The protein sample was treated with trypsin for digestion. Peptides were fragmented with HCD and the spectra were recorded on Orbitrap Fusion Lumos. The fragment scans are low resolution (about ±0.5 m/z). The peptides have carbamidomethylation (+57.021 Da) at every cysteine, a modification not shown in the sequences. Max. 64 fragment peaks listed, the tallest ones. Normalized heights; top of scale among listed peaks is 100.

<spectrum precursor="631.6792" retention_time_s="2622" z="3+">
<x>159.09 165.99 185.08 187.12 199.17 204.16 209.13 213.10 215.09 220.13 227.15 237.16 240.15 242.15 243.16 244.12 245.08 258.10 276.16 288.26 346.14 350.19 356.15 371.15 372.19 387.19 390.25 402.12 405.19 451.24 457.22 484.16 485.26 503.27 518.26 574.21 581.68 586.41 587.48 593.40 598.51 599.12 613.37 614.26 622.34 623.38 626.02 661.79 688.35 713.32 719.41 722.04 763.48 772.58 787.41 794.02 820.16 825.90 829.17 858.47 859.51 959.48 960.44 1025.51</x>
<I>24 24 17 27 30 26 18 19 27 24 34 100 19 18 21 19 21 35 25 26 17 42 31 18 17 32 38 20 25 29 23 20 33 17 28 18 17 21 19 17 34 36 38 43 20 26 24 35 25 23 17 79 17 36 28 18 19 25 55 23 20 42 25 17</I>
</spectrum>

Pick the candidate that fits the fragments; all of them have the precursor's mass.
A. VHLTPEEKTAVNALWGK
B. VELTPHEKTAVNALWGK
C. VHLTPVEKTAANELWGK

Answer: A
Matched b and y ions stand at 15 for A, 9 for B and 11 for C.

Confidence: 0.99
Peaks accounted for:
237.16: b2
722.04: y13^2+
829.17: y15^2+
959.48: y9
350.19: b3
390.25: y3
772.58: y14^2+
485.26: y4-H2O
451.24: b4
518.26: b9^2+
787.41: y7
187.12: y2-NH3
204.16: y2
688.35: y6
960.44: y9 isotope
159.09: imm W
858.47: y8
209.13: a2
574.21: y5
503.27: y4